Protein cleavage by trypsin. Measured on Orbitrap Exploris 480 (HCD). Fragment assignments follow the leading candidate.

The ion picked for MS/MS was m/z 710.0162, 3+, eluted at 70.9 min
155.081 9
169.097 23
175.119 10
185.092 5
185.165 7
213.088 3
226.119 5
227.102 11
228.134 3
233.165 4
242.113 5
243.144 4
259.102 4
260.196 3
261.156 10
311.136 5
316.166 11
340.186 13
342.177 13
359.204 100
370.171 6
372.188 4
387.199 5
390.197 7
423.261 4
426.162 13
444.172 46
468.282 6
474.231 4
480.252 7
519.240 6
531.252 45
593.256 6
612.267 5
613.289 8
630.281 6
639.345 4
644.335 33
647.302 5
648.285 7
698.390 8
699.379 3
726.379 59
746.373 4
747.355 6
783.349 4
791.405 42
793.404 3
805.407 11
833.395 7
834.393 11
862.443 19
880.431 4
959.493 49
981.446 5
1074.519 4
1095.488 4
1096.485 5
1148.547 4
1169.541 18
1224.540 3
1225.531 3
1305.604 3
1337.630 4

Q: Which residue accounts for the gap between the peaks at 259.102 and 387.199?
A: Observed 128.097, residue mass 128.095, matched to lysine (K).

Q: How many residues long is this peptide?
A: Peptide length = 21 residues.

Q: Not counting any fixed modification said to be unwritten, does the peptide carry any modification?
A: No, none to report.

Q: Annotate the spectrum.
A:
175.119  y1 +R
359.204  y3 +PS
474.231  y4 +D
531.252  y5 +G
644.335  y6 +L
791.405  y7 +F
862.443  y8 +A
959.493  y9 +P
480.252  y9(2+)
1074.519  y10 +D
1305.604  y13 +GSS
259.102  b3 +SGN
387.199  b4 +K
613.289  b6 +PE
726.379  b7 +I
1169.541  b12
1337.630  b14 +PA
342.177  y3-NH3
370.171  b4-NH3
155.081  int(PG)
169.097  int(PA)
185.092  int(PS)
213.088  int(DP)
227.102  int(PE)
242.113  int(PGS)
243.144  int(NK)
316.166  int(PAF)
340.186  int(PEI)
444.172  int(PGSSD)
468.282  int(KPEI)

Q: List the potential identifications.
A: SGNKPEIPGSSDPAFLGDPSR
Confidence: near certain
Likely interfering peptide: VLKDEGYVEDFSVQEEGGK (3+, m/z 710.01): y3 261.156, y4 390.197, y5 519.240, y6 647.302, y7 746.373, b7 805.407, y8 833.395, y10 1095.488, b10 1148.547, y11 1224.540